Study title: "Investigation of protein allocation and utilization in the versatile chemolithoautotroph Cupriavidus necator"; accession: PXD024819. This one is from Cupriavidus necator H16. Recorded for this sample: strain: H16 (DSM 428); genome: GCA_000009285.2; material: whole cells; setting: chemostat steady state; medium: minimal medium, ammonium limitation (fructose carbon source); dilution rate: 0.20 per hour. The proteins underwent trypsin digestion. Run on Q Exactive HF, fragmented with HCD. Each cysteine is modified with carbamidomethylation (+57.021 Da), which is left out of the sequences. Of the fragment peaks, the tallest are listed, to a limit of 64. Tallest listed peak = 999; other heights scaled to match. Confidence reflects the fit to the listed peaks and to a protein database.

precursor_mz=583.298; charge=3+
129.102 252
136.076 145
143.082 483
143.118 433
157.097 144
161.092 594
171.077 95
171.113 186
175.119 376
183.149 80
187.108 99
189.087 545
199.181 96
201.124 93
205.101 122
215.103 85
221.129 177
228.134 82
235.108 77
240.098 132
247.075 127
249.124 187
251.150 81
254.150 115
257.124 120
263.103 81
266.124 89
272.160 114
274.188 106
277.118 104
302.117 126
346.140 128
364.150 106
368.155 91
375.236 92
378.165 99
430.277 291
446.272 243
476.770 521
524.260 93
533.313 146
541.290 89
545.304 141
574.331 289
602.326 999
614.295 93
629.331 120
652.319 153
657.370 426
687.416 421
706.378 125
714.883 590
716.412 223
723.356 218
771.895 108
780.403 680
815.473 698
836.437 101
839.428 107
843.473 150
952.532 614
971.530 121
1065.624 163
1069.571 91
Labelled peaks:
175.12,y1
375.24,y3
446.27,y4
574.33,y5
687.42,y6
815.47,y7
952.53,y8
476.77,y8^2
1065.62,y9
533.31,y9^2
657.37,y11^2
714.88,y12^2
780.40,y13^2
189.09,b2
771.90,y13-17^2
171.08,b2-18
302.12,b3-18
161.09,a2
201.12,int. SL
221.13,int. FT-28
235.11,int. DF-28
247.08,int. MD
249.12,int. FT
251.15,int. LH
254.15,int. ASL-18
263.10,int. DF
266.12,int. HQ
272.16,int. ASL
346.14,int. DFT-18
364.15,int. DFT
Proposed peptide: STMDFTLHQLQASLR
Match confidence: 0.99
Modifications: none
Molecular formula: C75H122N22O24S
Calculated monoisotopic mass: 1746.8723 Da
Matched intensity: 58%
Cleavages seen: 11 of 14
Measured neutral mass: 1746.872 Da
Order not shown by the fragments: S1-T2, F5-T6, S13-L14
Probably mixed in: IKPIAMEQLAQWYR (3+, m/z 582.98): y3 524.26, y4 652.32, y5 723.36, y6 836.44